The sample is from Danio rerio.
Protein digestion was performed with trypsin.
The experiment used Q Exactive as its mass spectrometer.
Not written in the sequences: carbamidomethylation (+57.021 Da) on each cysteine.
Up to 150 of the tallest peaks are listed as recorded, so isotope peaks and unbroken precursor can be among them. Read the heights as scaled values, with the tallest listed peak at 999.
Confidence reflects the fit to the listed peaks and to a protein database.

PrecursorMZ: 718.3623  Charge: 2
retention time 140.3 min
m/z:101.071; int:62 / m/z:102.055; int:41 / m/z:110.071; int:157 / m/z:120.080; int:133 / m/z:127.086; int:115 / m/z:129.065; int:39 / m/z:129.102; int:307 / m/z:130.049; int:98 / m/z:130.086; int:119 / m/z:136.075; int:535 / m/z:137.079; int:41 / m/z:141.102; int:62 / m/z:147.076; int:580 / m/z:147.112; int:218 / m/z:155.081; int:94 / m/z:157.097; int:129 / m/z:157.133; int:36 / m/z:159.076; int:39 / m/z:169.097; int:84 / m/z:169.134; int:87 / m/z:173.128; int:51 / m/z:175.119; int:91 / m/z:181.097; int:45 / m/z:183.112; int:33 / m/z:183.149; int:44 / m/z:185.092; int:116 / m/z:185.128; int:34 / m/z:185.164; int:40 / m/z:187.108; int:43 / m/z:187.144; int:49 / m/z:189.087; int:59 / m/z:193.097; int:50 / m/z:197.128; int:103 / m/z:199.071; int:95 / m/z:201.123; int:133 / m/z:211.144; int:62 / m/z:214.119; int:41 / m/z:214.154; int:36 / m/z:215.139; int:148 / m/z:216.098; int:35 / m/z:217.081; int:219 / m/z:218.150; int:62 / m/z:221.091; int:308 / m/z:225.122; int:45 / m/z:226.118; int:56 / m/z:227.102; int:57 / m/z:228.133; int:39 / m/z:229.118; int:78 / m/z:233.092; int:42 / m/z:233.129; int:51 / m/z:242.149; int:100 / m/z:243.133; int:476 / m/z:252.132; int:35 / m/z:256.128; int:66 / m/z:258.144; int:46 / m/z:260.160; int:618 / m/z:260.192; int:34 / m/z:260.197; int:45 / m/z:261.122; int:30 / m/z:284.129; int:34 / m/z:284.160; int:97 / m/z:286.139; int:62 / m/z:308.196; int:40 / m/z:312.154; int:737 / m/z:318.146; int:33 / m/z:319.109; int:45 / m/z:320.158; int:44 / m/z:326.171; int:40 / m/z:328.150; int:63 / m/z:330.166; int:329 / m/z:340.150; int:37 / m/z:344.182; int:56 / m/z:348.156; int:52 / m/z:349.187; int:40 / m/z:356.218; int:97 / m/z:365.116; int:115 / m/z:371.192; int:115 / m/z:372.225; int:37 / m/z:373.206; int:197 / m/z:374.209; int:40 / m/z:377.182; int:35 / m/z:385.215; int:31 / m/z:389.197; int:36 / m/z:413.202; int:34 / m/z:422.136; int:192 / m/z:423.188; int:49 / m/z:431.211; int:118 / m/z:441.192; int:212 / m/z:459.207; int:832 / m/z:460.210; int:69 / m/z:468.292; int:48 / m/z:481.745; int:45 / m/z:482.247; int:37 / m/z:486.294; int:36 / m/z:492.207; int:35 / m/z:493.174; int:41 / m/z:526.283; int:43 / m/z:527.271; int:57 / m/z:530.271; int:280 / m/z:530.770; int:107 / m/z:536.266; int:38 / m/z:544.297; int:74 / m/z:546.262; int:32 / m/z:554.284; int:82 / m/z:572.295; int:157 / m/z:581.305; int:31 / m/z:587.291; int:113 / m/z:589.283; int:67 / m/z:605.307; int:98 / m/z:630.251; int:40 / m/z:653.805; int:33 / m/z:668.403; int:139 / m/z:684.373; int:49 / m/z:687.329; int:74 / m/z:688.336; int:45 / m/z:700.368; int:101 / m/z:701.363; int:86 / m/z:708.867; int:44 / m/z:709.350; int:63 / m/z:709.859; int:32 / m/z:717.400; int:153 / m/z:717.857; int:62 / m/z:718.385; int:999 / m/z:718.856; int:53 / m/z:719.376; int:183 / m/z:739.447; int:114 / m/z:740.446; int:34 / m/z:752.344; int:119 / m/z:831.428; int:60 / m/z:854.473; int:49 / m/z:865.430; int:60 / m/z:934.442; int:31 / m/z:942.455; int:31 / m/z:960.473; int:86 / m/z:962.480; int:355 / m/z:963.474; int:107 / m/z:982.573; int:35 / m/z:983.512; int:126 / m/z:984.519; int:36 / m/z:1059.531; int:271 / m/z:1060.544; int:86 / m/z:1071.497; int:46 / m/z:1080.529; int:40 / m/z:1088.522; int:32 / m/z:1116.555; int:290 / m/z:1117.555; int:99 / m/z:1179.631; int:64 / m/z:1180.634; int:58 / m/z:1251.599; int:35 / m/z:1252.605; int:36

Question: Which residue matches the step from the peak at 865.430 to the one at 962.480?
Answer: The residue matching the gap of 97.050 is proline (P), residue mass 97.053.

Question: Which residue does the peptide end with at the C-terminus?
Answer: K = lysine.

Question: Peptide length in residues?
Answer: A total of 13 residues.

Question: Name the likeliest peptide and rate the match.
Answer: YGVGPPLYSEPEK
Match confidence: confident, 99%

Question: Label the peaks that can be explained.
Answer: 102.055 [immonium E] | 129.102 [y1-18] | 130.086 [y1-17] | 136.075 [immonium Y] | 137.079 [immonium Y 13C] | 147.112 [y1] | 193.097 [a2] | 214.119 [internal GVG] | 221.091 [b2] | 252.132 [internal GPP] | 258.144 [y2-18] | 308.196 [internal PPL] | 320.158 [b3] | 349.187 [a4] | 373.206 [y3] | 374.209 [internal PLY] | 377.182 [b4] | 481.745 [y8^2+] | 482.247 [y8^2+ 13C] | 530.271 [y9^2+] | 530.770 [y9^2+ 13C] | 589.283 [y5] | 684.373 [b7] | 687.329 [internal PPLYSE] | 688.336 [internal PPLYSE 13C] | 709.350 [precursor-18^2+] | 752.344 [y6] | 865.430 [y7] | 962.480 [y8] | 1059.531 [y9] | 1116.555 [y10] | 1117.555 [y10 13C]

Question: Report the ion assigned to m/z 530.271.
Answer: m/z 530.271 is due to y9^2+, that is, the last 9 residues (PPLYSEPEK), charge 2+.

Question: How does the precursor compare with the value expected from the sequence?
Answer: +4.8 ppm, based on a calculated m/z of 718.3588.

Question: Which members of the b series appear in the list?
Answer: b2, b3, b4 and b7.